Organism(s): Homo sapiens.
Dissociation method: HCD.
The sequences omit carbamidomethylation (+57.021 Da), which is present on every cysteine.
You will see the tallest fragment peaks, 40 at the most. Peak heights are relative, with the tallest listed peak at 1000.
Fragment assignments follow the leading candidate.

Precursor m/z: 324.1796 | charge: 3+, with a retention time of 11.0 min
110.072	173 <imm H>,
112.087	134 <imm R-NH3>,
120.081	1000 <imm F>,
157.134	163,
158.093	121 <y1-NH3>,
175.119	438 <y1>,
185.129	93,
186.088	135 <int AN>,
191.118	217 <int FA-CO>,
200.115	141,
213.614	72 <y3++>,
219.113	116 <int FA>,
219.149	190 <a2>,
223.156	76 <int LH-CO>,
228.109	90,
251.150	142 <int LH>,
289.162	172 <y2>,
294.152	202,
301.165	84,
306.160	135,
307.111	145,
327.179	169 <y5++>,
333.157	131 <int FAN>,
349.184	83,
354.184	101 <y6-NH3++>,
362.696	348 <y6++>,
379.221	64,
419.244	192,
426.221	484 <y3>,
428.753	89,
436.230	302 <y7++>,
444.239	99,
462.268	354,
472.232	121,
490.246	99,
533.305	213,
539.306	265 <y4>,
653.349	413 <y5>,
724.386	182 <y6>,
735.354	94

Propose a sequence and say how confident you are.
  VFANLHNR - high

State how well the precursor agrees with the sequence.
Taking 324.1788 as the calculated m/z, the error equals +2.6 ppm.

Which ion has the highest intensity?
m/z 120.081 = imm F; the immonium ion of phenylalanine.